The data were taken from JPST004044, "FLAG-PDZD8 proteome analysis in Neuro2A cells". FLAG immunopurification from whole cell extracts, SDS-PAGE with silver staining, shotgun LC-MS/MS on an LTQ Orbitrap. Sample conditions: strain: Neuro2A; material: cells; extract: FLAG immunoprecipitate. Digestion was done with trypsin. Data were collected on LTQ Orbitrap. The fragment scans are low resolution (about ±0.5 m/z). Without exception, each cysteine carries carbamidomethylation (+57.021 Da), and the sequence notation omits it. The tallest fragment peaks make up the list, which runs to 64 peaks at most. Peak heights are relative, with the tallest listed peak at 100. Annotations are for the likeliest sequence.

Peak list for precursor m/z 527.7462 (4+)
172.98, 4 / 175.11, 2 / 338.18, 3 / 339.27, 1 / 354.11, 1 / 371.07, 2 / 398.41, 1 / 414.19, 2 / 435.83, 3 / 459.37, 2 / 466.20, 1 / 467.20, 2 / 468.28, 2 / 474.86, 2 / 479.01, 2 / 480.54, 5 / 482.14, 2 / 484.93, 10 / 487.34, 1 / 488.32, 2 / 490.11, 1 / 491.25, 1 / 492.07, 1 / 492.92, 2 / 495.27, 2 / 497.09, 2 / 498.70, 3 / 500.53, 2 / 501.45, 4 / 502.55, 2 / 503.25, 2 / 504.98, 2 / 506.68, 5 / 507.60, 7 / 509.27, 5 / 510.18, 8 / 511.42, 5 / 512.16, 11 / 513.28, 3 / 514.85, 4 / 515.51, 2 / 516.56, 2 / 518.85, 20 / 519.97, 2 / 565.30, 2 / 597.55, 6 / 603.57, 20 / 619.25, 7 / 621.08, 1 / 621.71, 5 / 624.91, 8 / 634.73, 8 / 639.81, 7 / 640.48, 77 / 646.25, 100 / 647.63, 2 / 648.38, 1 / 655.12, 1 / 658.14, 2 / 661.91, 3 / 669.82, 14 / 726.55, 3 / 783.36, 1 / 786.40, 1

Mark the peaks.
468.28 y4 | 661.91 y11++ | 726.55 y12++ +E | 484.93 y12+++ | 603.57 y15+++ +DKI | 646.25 y16+++ +Q | 172.98 b2 +TA | 669.82 b11++ or y17+++

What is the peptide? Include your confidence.
TAQDKIEEM(+15.99)EM(+15.99)TNSHLAK, probability 0.95